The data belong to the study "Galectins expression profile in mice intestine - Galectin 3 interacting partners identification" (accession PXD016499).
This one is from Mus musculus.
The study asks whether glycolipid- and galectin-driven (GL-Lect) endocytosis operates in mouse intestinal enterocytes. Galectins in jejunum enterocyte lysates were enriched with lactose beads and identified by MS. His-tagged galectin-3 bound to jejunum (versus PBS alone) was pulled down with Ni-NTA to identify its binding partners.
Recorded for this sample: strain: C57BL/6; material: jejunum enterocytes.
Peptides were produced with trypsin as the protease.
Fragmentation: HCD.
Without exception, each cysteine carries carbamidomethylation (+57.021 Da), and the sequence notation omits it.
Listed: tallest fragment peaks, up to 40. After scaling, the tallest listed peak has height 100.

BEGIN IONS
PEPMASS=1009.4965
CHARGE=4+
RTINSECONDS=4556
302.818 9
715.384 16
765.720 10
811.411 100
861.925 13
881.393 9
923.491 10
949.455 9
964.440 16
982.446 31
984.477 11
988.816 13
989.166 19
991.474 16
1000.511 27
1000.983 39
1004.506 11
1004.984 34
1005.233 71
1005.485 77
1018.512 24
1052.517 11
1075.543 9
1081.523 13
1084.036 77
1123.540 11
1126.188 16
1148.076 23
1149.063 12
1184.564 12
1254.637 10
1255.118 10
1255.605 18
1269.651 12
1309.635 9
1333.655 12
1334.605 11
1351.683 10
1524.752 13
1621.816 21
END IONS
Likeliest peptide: [+42.0106]-LSLEGDHSTPPSAYGSVKPYTNFDAERDALNIETAVK, 30%
Peak annotations:
715.384 y13++
765.720 y20+++
881.393 b8
964.440 b9-H2O
982.446 b9
1004.984 prec-H2O++++
1005.233 prec-NH3++++
1005.485 prec-NH3++++ iso1
1018.512 y28+++
1075.543 y19-NH3++
1084.036 y19++
1148.076 y20++
1269.651 y23++
1334.605 b13